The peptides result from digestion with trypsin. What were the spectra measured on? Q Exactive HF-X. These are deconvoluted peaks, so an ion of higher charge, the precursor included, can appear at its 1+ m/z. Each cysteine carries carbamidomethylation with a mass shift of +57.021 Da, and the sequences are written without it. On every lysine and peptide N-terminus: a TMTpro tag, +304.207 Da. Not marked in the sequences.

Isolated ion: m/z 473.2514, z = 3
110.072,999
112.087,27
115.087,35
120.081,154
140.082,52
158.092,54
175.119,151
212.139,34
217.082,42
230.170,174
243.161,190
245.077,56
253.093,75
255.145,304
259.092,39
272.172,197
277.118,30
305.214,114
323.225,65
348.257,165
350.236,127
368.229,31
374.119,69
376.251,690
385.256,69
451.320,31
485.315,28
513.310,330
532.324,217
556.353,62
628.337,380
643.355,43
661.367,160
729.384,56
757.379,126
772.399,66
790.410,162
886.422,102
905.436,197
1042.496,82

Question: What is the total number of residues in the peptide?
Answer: The peptide is 9 residues long.

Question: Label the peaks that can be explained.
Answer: 175.12 is y1, 272.17 is y2, 385.26 is y3, 532.32 is y4, 661.37 is y5, 790.41 is y6, 905.44 is y7, 1042.50 is y8, 376.25 is b1, 513.31 is b2, 628.34 is b3, 757.38 is b4, 886.42 is b5, 158.09 is y1-NH3, 255.15 is y2-NH3, 368.23 is y3-NH3, 643.36 is y5-H2O, 772.40 is y6-H2O, 348.26 is a1, 485.32 is a2, 729.38 is a4, 217.08 is int(DE-CO), 245.08 is int(DE), 253.09 is int(HD), 259.09 is int(EE), 277.12 is int(EF), 374.12 is int(DEE), 110.07 is immonium H, 112.09 is immonium R-NH3, 120.08 is immonium F, 305.21 is intact tag

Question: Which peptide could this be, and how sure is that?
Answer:
- AHDEEFLPR (firm, 99%)

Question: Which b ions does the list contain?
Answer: b1, b2, b3, b4 and b5.